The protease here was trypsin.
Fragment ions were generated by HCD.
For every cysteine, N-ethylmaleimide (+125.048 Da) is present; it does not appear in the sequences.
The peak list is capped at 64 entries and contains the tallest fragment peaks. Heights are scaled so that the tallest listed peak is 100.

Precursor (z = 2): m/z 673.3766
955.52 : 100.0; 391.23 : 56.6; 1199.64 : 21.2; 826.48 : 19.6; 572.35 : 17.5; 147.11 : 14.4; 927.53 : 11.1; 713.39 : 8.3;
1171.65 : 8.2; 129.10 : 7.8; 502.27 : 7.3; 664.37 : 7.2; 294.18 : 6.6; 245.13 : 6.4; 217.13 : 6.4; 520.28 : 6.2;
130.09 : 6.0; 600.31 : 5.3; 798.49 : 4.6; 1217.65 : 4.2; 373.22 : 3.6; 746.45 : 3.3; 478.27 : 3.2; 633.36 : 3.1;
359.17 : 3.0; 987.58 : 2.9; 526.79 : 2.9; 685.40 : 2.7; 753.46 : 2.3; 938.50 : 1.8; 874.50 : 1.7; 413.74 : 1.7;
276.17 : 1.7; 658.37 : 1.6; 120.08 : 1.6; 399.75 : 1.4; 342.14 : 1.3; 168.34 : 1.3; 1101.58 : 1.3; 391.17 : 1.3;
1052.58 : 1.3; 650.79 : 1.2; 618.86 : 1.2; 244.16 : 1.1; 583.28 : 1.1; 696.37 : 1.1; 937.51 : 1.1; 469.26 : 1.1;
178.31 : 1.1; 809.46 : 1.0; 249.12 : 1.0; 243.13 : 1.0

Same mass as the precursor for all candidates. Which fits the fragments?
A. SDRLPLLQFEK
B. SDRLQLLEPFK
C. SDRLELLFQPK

B, which is SDRLQLLEPFK. b and y ion matches: 7 for A, 19 for B and 7 for C.

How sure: 99%
Assigned peaks:
120.08 → immonium F
129.10 → y1-H2O
130.09 → y1-NH3
147.11 → y1
217.13 → PF-CO internal
243.13 → LE internal
245.13 → PF internal
276.17 → y2-H2O
294.18 → y2
342.14 → b3-NH3
359.17 → b3
373.22 → y3-H2O
391.23 → y3
413.74 → b7^2
469.26 → b8-H2O^2
478.27 → b8^2
502.27 → y4-H2O
520.28 → y4
526.79 → b9^2
572.35 → y9^2
583.28 → b5-NH3
600.31 → b5
633.36 → y5
664.37 → precursor-H2O^2
685.40 → a6
696.37 → b6-NH3
713.39 → b6
746.45 → y6
798.49 → a7
809.46 → b7-NH3
826.48 → b7
874.50 → y7
927.53 → a8
937.51 → b8-H2O
938.50 → b8-NH3
955.52 → b8
987.58 → y8
1052.58 → b9
1171.65 → a10
1199.64 → b10